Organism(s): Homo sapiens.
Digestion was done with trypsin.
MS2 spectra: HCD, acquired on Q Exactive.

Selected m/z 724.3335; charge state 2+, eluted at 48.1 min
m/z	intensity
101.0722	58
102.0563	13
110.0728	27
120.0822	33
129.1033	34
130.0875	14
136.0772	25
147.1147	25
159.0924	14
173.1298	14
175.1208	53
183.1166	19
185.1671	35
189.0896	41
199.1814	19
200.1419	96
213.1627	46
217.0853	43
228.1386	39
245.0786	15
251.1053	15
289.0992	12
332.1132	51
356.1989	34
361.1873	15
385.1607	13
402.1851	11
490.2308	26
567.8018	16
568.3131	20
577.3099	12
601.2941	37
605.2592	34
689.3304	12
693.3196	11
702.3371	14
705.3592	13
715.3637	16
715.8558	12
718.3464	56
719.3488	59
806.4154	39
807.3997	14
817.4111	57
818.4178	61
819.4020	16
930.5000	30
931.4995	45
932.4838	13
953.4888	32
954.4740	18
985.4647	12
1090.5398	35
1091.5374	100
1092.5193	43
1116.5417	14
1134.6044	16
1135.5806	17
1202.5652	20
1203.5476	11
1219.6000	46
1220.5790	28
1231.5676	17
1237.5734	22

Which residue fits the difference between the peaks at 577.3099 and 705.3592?
The separation is 128.0493, consistent with glutamine (Q) at residue mass 128.0586.

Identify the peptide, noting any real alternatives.
SEDYFTQAMEVK (confidence 0.99)

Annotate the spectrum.
ion	m/z
y1 +K	147.1147
y5	577.3099
y6 +Q	705.3592
y7 +T	806.4154
y8 +F	953.4888
y9 +Y	1116.5417
y10 +D	1231.5676
b2 +SE	217.0853
b3 +D	332.1132
y1-H2O	129.1033
y1-NH3	130.0875
a2	189.0896
immonium Q	101.0722
immonium E	102.0563
immonium F	120.0822
immonium Y	136.0772

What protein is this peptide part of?
Leucine-rich PPR motif-containing protein, mitochondrial (LRPPRC, P42704), residues 1079 to 1090.

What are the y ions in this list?
y1, y5, y6, y7, y8, y9 and y10.